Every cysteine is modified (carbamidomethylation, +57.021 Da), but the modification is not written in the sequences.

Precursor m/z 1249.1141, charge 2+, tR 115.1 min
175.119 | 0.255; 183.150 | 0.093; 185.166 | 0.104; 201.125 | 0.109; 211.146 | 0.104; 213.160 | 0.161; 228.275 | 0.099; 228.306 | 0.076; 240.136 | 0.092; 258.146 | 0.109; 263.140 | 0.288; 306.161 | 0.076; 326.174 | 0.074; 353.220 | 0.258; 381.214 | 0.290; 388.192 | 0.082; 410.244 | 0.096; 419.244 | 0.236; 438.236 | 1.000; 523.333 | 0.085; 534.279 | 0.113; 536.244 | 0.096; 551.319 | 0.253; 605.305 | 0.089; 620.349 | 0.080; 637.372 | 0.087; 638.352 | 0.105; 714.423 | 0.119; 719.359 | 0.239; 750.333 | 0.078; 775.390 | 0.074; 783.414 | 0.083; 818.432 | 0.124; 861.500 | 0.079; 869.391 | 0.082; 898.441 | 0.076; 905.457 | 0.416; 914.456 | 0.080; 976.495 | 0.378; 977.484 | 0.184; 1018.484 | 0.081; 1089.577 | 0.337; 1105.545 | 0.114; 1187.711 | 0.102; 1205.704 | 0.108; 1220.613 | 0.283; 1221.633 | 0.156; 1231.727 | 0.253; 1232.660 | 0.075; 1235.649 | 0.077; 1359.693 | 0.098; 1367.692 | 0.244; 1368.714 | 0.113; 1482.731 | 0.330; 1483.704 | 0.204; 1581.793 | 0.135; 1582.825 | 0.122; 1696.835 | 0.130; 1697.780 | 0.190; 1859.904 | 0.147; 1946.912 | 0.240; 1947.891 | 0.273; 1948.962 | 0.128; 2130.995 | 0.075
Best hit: (pyro)-QGVIGLSYDVDFMLASVNADLMR
Posterior probability: 0.99
Mods: cyclisation to pyroglutamate on the N-terminus
Elemental formula: C110H173N27O35S2
Calculated monoisotopic mass: 2496.2029 Da
Share of listed intensity explained: 63%
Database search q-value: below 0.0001
Species: Bombyx mori
Observed mass: 2496.214 Da
Assigned peaks: 175.119: y1, 185.166: int. VI-CO, 201.125: int. LS, 213.160: int. VI, 240.136: a3, 258.146: int. GLS, 306.161: y2, 353.220: a4, 381.214: b4, 410.244: a5, 419.244: y3, 438.236: b5, 534.279: y4, 551.319: b6, 605.305: y5, 620.349: b7-H2O, 638.352: b7, 719.359: y6, 783.414: b8-H2O, 818.432: y7, 898.441: b9-H2O, 905.457: y8, 976.495: y9, 1089.577: y10, 1220.613: y11, 1367.692: y12, 1482.731: y13, 1581.793: y14, 1696.835: y15, 1859.904: y16, 1946.912: y17

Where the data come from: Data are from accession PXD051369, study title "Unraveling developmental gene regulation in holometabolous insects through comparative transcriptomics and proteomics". This sample is of Bombyx mori origin. Recorded for this sample: material: whole animal; time: pupa, day 3 post-pupation; stage: pupa. The proteins had been digested by trypsin. The instrument was Orbitrap Exploris 480, and the fragmentation method was HCD.